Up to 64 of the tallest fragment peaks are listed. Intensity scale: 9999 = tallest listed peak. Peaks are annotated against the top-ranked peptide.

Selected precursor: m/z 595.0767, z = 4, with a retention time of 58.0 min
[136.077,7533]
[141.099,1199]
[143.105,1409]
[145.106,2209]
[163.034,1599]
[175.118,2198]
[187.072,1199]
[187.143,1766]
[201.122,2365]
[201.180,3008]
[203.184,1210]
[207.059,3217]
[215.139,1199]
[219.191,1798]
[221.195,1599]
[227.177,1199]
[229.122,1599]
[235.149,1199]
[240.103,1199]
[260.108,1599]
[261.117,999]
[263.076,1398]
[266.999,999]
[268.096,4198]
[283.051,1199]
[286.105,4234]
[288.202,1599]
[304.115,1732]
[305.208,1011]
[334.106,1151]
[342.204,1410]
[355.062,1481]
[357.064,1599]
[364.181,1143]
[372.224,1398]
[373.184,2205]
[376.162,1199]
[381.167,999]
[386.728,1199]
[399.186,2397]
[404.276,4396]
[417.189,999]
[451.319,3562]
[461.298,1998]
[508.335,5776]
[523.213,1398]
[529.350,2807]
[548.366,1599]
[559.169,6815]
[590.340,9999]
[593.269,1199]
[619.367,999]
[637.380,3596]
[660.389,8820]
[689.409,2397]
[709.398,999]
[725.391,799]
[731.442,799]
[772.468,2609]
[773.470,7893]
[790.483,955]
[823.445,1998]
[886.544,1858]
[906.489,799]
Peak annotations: y_1 +K(itraq8) = 451.319, y_2 +G = 508.335, y_3 +E = 637.380, y_5 +DA = 823.445, b_1 +(itraq8)-V = 404.276, b_2 +G = 461.298, b_3 +E = 590.340, b_4 +V = 689.409, y_3-H2O = 619.367, int. M(ox)DA = 334.106, int. VTY = 364.181, imm Y = 136.077, tag ion = 305.208
Possible identities:
  (itraq8)-VGEVTYVELLM(ox)DAEGK(itraq8) 99%
Formula: C91[13C]14H173N23[15N]2O34S
Monoisotopic mass: 2376.2708 Da
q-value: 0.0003
Protein: Heterogeneous nuclear ribonucleoprotein M (HNRNPM, P52272)
Organism: Homo sapiens
Observed mass: 2376.278 Da
Stretches of unproven order: T5-M11, D12-A13

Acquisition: Organism: Homo sapiens. Experimental condition: strain: Calu-3; material: cells. Peptides were generated by digestion with trypsin. The instrument used was TripleTOF 5600.